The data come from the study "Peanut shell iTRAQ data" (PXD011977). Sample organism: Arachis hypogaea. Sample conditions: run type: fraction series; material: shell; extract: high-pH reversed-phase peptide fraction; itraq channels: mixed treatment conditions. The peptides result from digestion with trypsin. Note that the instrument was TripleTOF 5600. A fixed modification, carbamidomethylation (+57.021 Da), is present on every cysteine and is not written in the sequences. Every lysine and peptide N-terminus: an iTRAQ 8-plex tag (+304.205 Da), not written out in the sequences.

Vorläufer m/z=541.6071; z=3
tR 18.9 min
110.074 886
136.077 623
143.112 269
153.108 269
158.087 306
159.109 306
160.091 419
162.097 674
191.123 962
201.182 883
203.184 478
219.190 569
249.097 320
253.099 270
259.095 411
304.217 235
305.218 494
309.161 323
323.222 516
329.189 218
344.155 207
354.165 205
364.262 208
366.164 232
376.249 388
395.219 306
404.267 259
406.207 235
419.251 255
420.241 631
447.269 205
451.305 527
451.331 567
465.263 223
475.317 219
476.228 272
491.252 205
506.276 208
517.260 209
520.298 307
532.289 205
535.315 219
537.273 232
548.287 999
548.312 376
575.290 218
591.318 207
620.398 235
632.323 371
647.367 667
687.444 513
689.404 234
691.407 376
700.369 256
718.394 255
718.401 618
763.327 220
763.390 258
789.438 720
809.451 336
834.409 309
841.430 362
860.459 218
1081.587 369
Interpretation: DQVAAAMGVM[+15.9949]GPR [confident]
Calculated monoisotopic mass: 1621.8223 Da | Error: -14.1 ppm | Bond coverage: 9 of 12 | Measured neutral mass: 1621.799 Da | Residues the ladder does not order: A6-M7, G11-R13
Peak labels:
- 329.189: y3
- 420.241: b1
- 476.228: y4
- 520.298: a2
- 548.287: b2
- 575.290: y5
- 632.323: y6
- 647.367: b3
- 718.401: b4
- 789.438: b5
- 834.409: y8
- 841.430: y9-CH4SO